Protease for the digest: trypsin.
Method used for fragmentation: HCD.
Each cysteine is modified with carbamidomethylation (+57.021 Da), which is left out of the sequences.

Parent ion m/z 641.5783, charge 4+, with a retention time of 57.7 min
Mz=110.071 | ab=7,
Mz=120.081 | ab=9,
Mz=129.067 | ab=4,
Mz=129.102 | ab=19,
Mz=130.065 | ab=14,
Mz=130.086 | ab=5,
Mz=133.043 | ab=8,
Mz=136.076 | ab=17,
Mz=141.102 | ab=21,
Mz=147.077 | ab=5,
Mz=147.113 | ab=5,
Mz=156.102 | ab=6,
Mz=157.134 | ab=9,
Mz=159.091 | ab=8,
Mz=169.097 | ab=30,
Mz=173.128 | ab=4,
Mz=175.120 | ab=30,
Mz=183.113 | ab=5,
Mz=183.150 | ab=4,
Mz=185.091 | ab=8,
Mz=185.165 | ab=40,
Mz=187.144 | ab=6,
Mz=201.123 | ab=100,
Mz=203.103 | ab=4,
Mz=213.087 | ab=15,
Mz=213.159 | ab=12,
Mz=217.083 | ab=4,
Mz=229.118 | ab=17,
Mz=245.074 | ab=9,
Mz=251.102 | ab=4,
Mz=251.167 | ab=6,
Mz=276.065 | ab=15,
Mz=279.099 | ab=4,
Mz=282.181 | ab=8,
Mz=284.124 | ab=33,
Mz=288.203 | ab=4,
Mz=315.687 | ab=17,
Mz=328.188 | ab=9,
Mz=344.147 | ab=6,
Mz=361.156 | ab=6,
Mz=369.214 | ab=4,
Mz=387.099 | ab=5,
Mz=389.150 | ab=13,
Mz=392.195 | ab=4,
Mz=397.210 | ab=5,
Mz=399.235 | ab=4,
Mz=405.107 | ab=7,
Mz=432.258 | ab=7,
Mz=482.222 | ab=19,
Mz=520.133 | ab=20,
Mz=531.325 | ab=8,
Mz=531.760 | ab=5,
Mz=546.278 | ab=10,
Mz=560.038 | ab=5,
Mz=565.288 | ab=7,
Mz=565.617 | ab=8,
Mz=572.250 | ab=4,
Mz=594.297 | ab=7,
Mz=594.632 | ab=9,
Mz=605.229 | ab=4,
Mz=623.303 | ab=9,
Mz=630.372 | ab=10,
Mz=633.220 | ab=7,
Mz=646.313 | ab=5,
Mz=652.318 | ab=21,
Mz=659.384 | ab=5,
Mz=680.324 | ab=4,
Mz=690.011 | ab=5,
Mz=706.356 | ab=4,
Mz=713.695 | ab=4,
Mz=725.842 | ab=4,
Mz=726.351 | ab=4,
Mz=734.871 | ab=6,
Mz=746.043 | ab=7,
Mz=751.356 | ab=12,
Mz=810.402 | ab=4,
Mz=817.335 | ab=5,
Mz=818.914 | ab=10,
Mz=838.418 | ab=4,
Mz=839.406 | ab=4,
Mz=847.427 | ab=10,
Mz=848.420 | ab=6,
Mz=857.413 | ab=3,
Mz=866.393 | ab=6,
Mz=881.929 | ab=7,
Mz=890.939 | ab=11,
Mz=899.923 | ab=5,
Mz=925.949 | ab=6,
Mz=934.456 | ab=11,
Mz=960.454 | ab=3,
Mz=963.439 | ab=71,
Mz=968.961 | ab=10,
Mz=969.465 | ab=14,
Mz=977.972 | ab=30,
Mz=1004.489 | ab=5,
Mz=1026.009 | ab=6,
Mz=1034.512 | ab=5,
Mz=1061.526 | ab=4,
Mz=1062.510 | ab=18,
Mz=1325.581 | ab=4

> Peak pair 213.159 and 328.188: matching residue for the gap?
The peaks are 115.029 apart, matching aspartate (D) with residue mass 115.027.

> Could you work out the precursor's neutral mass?
2562.284 Da = 4 × (m/z − 1.00728).

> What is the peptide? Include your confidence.
IVDPAISSSGPAGSYRPYDEGLRR
How sure: 0.99

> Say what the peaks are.
y1 +R 175.120; y4(2+) +GLR 251.167; y5 +E 630.372; y5(2+) 315.687; y11(2+) 706.356; y12(2+) +G 734.871; y14(2+) +PA 818.914; y14(3+) 546.278; y15(2+) +G 847.427; y15(3+) 565.288; y16(2+) +S 890.939; y16(3+) 594.297; y17(2+) +S 934.456; y17(3+) 623.303; y18(2+) +S 977.972; y18(3+) 652.318; y19(2+) +I 1034.512; y19(3+) 690.011; y20(3+) +A 713.695; y21(3+) +P 746.043; b2 +IV 213.159; b3 +D 328.188; y12-NH3(2+) 726.351; y14-NH3(2+) 810.402; y15-H2O(2+) 838.418; y16-H2O(2+) 881.929; y17-NH3(2+) 925.949; y18-H2O(2+) 968.961; y18-NH3(2+) 969.465; y19-NH3(2+) 1026.009; y20-NH3(2+) 1061.526; a2 185.165; internal PAI 282.181; internal DPA 284.124; internal PAIS 369.214; internal DPAI 397.210; imm Y 136.076; y16(3+) M+1 594.632

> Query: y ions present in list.
y1, y4, y5, y11, y12, y14, y15, y16, y17, y18, y19, y20 and y21.

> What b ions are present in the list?
b2 and b3.